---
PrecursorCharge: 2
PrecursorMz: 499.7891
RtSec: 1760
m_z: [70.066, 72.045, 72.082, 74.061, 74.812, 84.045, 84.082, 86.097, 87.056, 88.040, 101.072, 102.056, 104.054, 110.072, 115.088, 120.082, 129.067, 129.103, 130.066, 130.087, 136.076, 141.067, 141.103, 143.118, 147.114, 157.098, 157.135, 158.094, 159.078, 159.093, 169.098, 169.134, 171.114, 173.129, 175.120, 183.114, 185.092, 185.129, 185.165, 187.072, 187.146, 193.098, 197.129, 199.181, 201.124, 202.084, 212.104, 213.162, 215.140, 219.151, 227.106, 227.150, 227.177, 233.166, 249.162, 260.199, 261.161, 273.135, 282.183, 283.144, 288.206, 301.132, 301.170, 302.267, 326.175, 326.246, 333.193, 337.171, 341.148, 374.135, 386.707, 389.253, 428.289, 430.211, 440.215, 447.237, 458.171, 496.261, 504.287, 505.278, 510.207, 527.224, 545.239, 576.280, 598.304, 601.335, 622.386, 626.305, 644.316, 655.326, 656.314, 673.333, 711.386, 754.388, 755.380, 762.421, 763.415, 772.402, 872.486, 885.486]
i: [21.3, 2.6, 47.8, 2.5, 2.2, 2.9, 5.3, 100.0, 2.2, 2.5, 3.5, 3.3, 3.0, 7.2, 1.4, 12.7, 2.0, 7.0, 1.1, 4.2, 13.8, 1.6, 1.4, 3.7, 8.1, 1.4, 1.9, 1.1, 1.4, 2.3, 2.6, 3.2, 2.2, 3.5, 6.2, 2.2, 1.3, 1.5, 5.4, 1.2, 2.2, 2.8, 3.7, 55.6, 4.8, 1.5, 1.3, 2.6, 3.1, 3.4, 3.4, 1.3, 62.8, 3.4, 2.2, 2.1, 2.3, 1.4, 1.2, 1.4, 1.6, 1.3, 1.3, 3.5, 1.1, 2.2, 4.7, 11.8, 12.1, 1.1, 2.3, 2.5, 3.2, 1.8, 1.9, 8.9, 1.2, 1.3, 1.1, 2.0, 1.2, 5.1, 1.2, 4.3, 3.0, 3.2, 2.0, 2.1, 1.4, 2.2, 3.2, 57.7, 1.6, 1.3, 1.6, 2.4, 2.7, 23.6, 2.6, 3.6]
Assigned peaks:
- 70.066: immonium P
- 72.082: immonium V
- 84.045: immonium E-H2O
- 84.082: immonium K-NH3
- 86.097: immonium L/I
- 87.056: immonium N
- 102.056: immonium E
- 129.103: y1-H2O
- 130.087: y1-NH3
- 147.114: y1
- 159.093: immonium W
- 169.134: int VP-CO
- 185.165: int LV-CO
- 197.129: int VP
- 199.181: a2
- 213.162: int LV
- 227.106: int PE
- 227.177: b2
- 273.135: int NW-CO
- 301.132: int NW
- 326.175: int VPE
- 326.246: b3
- 333.193: y2
- 337.171: y5++
- 341.148: int PEN
- 386.707: y6++
- 430.211: y3-NH3
- 440.215: int VPEN
- 447.237: y3
- 527.224: int PENW
- 576.280: y4
- 655.326: y5-H2O
- 673.333: y5
- 754.388: y6-H2O
- 755.380: y6-NH3
- 772.402: y6
- 885.486: y7
First choice: ILVPENWK
How sure: 99%
Modifications: none | Formula: C48H75N11O12 | Monoisotopic mass: 997.5597 Da | Mass error: +4.0 ppm | Explained intensity: 75% | Bond coverage: 7 of 7 | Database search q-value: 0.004 | Observed mass: 997.564 Da | Order not fixed by the main ion series: none

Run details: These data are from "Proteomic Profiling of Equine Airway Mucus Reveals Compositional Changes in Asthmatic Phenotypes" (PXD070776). The origin of the sample is Equus caballus. Experimental condition: material: airway mucus from bronchoalveolar lavage fluid; extract: Alcian Blue precipitated mucus pellet, FASP tryptic digest. Digestion protease: trypsin. Instrument: Q Exactive HF (fragmentation by HCD).